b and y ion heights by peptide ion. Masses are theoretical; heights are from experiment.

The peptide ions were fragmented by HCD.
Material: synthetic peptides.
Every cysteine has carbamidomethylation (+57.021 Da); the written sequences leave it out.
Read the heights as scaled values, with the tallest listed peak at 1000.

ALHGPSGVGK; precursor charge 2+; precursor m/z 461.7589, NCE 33
[147.113,260] y1
[185.128,30] b2
[204.134,370] y2
[303.203,40] y3
[322.187,220] b3
[360.224,70] y4
[369.698,1000] y8(2+)
[379.209,70] b4
[426.240,80] y9(2+)
[447.256,40] y5
[544.309,210] y6
[601.330,790] y7
[620.315,90] b7
[719.383,40] b8
[738.389,220] y8
[776.405,20] b9

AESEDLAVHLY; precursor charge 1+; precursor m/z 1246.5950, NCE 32
[201.087,40] b2
[288.119,40] b3
[295.165,60] y2
[432.224,1000] y3
[531.293,210] y4
[532.189,150] b5
[602.330,120] y5
[645.273,200] b6
[715.414,90] y6
[716.310,420] b7
[815.378,240] b8
[830.441,30] y7
[952.437,740] b9
[1046.515,40] y9
[1065.521,340] b10

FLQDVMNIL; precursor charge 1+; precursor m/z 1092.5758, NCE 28
[261.160,160] b2
[389.218,190] b3
[504.245,940] b4
[603.314,820] b5
[734.354,420] b6
[848.397,440] b7
[961.481,1000] b8

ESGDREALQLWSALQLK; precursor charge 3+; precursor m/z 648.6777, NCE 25
[147.113,60] y1
[217.082,30] b2
[260.197,60] y2
[330.208,10] y6(2+)
[373.159,20] b7(2+)
[388.255,70] y3
[423.248,170] y7(2+)
[429.701,70] b8(2+)
[479.790,60] y8(2+)
[493.731,440] b9(2+)
[501.340,130] y4
[543.819,40] y9(2+)
[550.273,240] b10(2+)
[572.377,240] y5
[643.312,130] b11(2+)
[659.409,1000] y6
[686.828,50] b12(2+)
[745.311,80] b7
[845.488,880] y7
[858.395,200] b8
[864.476,80] y15(2+)
[899.460,30] b16(2+)
[907.992,20] y16(2+)
[958.572,390] y8
[986.454,320] b9
[1086.631,60] y9
[1099.538,300] b10

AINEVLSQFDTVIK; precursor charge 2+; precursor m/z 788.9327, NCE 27
[147.113,120] y1
[185.128,100] b2
[260.197,160] y2
[299.171,150] b3
[428.214,290] b4
[460.313,150] y4
[527.282,250] b5
[575.340,80] y5
[640.366,70] b6
[722.408,210] y6
[850.467,150] y7
[937.499,770] y8
[1050.583,1000] y9
[1117.552,60] b10
[1149.651,390] y10
[1278.694,110] y11
[1392.737,180] y12

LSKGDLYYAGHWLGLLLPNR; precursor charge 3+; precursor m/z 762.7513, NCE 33
[175.119,120] y1
[201.123,60] b2
[386.215,380] y3
[499.299,240] y4
[501.267,100] b5
[603.301,130] b11(2+)
[609.859,70] y10(2+)
[612.383,290] y5
[614.351,40] b6
[638.370,10] y11(2+)
[725.467,110] y6
[752.883,30] b13(2+)
[755.420,140] y13(2+)
[777.414,50] b7
[781.394,60] b14(2+)
[782.488,1000] y7
[836.952,100] y14(2+)
[837.936,90] b15(2+)
[893.494,70] y15(2+)
[895.572,680] y8
[940.477,20] b8
[951.007,40] y16(2+)
[979.518,250] y17(2+)
[1043.565,60] y18(2+)
[1068.536,90] b10
[1081.652,440] y9
[1087.081,60] y19(2+)
[1205.595,70] b11
[1218.711,60] y10
[1275.732,100] y11
[1346.769,100] y12
[1509.833,30] y13

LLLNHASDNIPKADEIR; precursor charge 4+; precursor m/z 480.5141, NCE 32
[175.119,170] y1
[227.175,220] b2
[288.203,410] y2
[366.206,80] y6(2+)
[414.732,700] y7(2+)
[417.246,150] y3
[471.274,40] y8(2+)
[489.251,370] y13(3+)
[527.266,180] y14(3+)
[528.296,110] y9(2+)
[532.273,100] y4
[546.296,10] b10(2+)
[564.960,230] y15(3+)
[585.809,30] y10(2+)
[602.655,240] y16(3+)
[603.310,580] y5
[629.325,150] y11(2+)
[664.844,310] y12(2+)
[731.405,250] y6
[733.373,200] y13(2+)
[790.395,80] y14(2+)
[828.457,1000] y7
[864.457,40] b8
[941.541,20] y8
[978.500,100] b9
[1055.584,20] y9
[1170.611,20] y10
[1257.643,40] y11
[1328.680,30] y12

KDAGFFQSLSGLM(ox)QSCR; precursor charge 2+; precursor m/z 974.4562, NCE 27
[175.119,260] y1
[244.129,300] b2
[372.188,120] b4
[422.182,200] y3
[519.256,380] b5
[666.325,260] b6
[697.276,280] y5
[788.866,140] y13(2+)
[794.383,320] b7
[852.895,140] y15(2+)
[867.381,400] y7
[881.415,200] b8
[954.413,1000] y8
[994.499,320] b9
[1067.497,480] y9
[1081.531,340] b10
[1154.529,900] y10
[1251.637,180] b12
[1282.588,620] y11
[1429.656,540] y12
[1576.725,240] y13
[1633.746,320] y14
[1704.783,200] y15

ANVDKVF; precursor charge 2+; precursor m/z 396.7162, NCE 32
[166.086,940] y1
[186.087,1000] b2
[265.155,100] y2
[285.156,70] b3
[393.250,240] y3
[400.183,50] b4
[508.277,360] y4
[607.345,130] y5
[627.346,90] b6
[721.388,40] y6

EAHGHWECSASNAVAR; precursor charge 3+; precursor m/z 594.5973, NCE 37
[175.119,370] y1
[201.087,30] b2
[246.156,230] y2
[338.146,100] b3
[345.224,230] y3
[359.656,130] b6(2+)
[395.167,100] b4
[416.262,350] y4
[424.178,230] b7(2+)
[530.305,440] y5
[532.226,350] b5
[617.337,1000] y6
[688.374,630] y7
[694.312,30] y12(2+)
[718.306,120] b6
[775.406,650] y8
[791.352,30] y14(2+)
[847.348,140] b7
[935.436,540] y9
[1064.479,200] y10
[1250.558,140] y11

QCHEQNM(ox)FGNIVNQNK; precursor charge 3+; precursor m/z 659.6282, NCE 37
[147.113,190] y1
[261.156,570] y2
[389.214,270] y3
[399.153,590] b6(2+)
[472.671,210] b7(2+)
[503.257,950] y4
[555.198,230] b4
[602.326,1000] y5
[683.257,190] b5
[715.410,320] y6
[797.299,220] b6
[829.453,280] y7
[886.474,410] y8
[1033.542,240] y9

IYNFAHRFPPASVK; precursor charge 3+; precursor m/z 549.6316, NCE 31
[147.113,260] y1
[246.181,70] y2
[251.155,20] y5(2+)
[277.155,100] b2
[333.213,50] y3
[391.198,40] b3
[404.250,20] y4
[451.266,30] y8(2+)
[451.735,20] b7(2+)
[501.303,70] y5
[519.796,70] y9(2+)
[525.269,30] b8(2+)
[555.314,140] y10(2+)
[573.796,20] b9(2+)
[598.356,120] y6
[622.322,20] b10(2+)
[628.849,220] y11(2+)
[685.870,1000] y12(2+)
[701.357,50] b12(2+)
[745.424,50] y7
[750.891,10] b13(2+)
[767.402,760] y13(2+)
[901.525,30] y8

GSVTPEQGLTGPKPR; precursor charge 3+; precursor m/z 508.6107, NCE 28
[145.061,20] b2
[244.129,50] b3
[272.172,20] y2
[345.177,140] b4
[413.251,10] y8(2+)
[477.280,50] y9(2+)
[541.801,60] y10(2+)
[554.341,30] y5
[590.328,1000] y11(2+)
[640.852,340] y12(2+)
[655.389,40] y6
[690.386,30] y13(2+)
[825.494,20] y8
[953.553,20] y9

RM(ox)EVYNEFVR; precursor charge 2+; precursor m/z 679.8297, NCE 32
[175.119,1000] y1
[274.187,60] y2
[421.256,310] y3
[433.186,40] b3
[469.705,50] b7(2+)
[532.255,50] b4
[550.298,40] y4
[664.341,100] y5
[695.318,40] b5
[809.361,60] b6
[827.405,150] y6
[926.473,220] y7
[938.404,200] b7
[1055.516,220] y8
[1085.472,90] b8
[1184.541,60] b9